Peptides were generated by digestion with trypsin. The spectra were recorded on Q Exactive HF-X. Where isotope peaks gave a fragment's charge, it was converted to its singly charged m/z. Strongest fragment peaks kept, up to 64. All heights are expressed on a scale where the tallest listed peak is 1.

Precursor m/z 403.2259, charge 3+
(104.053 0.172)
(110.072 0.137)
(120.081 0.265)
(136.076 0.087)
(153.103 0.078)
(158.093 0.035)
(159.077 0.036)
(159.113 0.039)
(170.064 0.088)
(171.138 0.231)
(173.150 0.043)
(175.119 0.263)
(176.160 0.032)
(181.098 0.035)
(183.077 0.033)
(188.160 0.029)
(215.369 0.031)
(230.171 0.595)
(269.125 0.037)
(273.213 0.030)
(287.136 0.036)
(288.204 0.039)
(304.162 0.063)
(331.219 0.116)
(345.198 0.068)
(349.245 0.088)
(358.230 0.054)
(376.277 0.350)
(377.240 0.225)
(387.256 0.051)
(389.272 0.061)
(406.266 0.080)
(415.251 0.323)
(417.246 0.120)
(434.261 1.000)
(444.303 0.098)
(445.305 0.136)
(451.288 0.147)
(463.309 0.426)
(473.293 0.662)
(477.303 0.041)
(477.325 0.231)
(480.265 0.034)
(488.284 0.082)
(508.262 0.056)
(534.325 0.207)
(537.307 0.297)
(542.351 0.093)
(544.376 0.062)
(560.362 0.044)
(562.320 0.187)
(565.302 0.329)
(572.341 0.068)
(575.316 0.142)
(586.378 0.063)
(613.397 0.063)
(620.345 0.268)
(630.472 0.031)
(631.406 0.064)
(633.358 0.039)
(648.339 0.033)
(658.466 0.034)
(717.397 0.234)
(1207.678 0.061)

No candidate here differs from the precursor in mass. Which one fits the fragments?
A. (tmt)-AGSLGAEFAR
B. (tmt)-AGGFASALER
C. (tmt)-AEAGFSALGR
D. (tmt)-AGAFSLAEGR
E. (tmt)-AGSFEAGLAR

B ((tmt)-AGGFASALER). Matched b and y fragment ions: 2 for A, 9 for B, 1 for C, 3 for D and 2 for E.

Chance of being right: 0.99
Explained peaks: [(230.171, "whole tag"), (415.251, "b3"), (120.081, "Imm-F"), (175.119, "y1"), (534.325, "a4"), (562.320, "b4"), (575.316, "y5"), (417.246, "y3"), (488.284, "y4"), (304.162, "y2"), (358.230, "b2"), (387.256, "a3"), (633.358, "b5"), (287.136, "y2-NH3"), (158.093, "y1-NH3"), (273.213, "a1")]